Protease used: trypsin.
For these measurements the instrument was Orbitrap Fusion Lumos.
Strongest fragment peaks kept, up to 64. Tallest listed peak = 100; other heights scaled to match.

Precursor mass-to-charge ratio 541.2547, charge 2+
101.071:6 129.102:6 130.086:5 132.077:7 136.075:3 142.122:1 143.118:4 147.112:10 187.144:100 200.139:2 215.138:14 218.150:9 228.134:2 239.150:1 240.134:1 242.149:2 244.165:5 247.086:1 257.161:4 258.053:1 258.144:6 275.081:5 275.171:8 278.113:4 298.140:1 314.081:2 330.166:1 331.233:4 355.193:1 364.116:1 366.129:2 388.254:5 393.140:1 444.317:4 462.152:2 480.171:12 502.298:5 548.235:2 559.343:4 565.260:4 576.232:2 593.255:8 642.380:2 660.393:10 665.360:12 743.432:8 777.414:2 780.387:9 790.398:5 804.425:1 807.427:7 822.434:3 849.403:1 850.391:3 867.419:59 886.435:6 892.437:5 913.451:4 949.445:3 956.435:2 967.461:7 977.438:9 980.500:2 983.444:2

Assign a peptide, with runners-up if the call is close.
{"NC(cam)M(ox)TDLLAK": "99%"}

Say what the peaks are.
y1 (147.112); y6 (660.393); y2 (218.150); y7-CH4SO (743.432); y7 (807.427); y8 (967.461); y1-H2O (129.102); b2 (275.081); y7-NH3 (790.398); y1-NH3 (130.086); y4 (444.317); y3 (331.233); y5 (559.343); y8-H2O (949.445); y6-H2O (642.380); y2-H2O (200.139); b2-NH3 (258.053); a2 (247.086)

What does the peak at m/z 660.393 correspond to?
The peak at m/z 660.393 is the ion y6, which here means the last 6 residues (TDLLAK), charge 1+.

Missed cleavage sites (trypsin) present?
Count: 0.